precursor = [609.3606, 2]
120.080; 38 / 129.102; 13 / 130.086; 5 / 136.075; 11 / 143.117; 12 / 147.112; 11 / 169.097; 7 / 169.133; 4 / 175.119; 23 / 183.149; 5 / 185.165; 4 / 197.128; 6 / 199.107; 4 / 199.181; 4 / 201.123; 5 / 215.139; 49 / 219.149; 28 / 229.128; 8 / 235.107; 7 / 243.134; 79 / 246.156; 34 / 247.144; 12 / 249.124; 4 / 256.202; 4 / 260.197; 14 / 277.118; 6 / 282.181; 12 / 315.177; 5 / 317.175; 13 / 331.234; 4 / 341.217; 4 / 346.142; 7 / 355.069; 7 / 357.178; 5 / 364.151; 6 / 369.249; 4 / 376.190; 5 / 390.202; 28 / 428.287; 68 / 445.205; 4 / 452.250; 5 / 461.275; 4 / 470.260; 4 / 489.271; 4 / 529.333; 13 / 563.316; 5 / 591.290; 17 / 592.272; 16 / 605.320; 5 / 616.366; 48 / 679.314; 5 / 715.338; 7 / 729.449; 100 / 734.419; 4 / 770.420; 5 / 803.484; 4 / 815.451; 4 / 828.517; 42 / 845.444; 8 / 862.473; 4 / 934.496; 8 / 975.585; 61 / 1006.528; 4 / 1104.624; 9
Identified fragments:
147.11	y1
260.20	y2
331.23	y3
428.29	y4
529.33	y5
616.37	y6
729.45	y7
828.52	y8
975.59	y9
1104.62	y10
243.13	b2
390.20	b3
489.27	b4
129.10	y1-18
130.09	y1-17
215.14	a2
461.28	a4
169.10	internal PA
199.11	internal TP
201.12	internal LS
219.15	internal FV-28
247.14	internal FV
249.12	internal EF-28
277.12	internal EF
282.18	internal PAL
357.18	internal STPA
120.08	F immonium
Call: LEFVLSTPALK
Match probability: 0.99
Elemental formula: C58H96N12O16 | Calculated monoisotopic mass: 1216.7067 Da | Precursor mass error: -0.1 ppm | Intensity explained: 71% | Bonds covered: 10 of 10 | From protein: BLUF domain-containing protein (g.17420, A0A1B6GFK8) | Residues whose order the peaks leave open: none

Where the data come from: Sample conditions: organism: Cuerna striata; material: spermatostyles (pooled from several males); extract: SDS-PAGE gel slice, in-gel tryptic digest; fraction: gel slice 3. Proteins were proteolysed with trypsin. Acquisition instrument: Orbitrap Fusion Lumos.